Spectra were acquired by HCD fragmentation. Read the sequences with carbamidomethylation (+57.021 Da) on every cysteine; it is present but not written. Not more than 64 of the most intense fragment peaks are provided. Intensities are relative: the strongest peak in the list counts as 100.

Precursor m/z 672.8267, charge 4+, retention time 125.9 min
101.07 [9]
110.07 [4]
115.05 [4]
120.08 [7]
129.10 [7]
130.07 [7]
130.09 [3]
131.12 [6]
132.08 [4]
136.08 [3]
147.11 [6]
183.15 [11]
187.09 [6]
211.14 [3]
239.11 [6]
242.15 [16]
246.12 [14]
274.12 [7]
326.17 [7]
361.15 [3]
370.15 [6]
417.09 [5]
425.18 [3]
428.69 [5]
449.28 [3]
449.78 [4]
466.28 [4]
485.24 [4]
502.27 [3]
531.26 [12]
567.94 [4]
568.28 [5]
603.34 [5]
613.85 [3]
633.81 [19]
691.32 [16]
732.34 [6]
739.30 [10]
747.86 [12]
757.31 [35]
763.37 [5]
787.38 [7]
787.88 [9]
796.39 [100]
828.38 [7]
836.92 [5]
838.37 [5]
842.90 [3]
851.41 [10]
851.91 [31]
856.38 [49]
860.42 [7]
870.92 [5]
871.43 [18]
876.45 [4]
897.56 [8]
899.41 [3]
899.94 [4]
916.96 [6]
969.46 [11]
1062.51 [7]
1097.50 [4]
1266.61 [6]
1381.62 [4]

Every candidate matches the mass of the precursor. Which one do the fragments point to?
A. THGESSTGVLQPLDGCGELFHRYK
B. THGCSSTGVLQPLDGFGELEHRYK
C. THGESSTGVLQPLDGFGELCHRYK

THGESSTGVLQPLDGFGELCHRYK, option C. How many b and y ions match? 20 for A, 4 for B and 22 for C.

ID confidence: confident, 99%
What each peak is: {"imm Q": 101.07, "imm H": 110.07, "imm F": 120.08, "y1-H2O": 129.10, "y1-NH3": 130.09, "imm Y": 136.08, "y1": 147.11, "internal PL-CO": 183.15, "internal PL": 211.14, "b2": 239.11, "internal LQ": 242.15, "internal PLD": 326.17, "b8-H2O++": 370.15, "b4": 425.18, "b9++": 428.69, "y3": 466.28, "b10++": 485.24, "y13+++": 531.26, "y4": 603.34, "y10++": 633.81, "y11++": 691.32, "b8-H2O": 739.30, "y12++": 747.86, "b8": 757.31, "y5": 763.37, "y13-H2O++": 787.38, "y13-NH3++": 787.88, "y13++": 796.39, "a9": 828.38, "b9-H2O": 838.37, "y14-H2O++": 851.41, "y14-NH3++": 851.91, "b9": 856.38, "y14++": 860.42, "y6": 876.45, "y15++": 916.96, "b10": 969.46, "y8": 1062.51, "y10": 1266.61, "y11": 1381.62}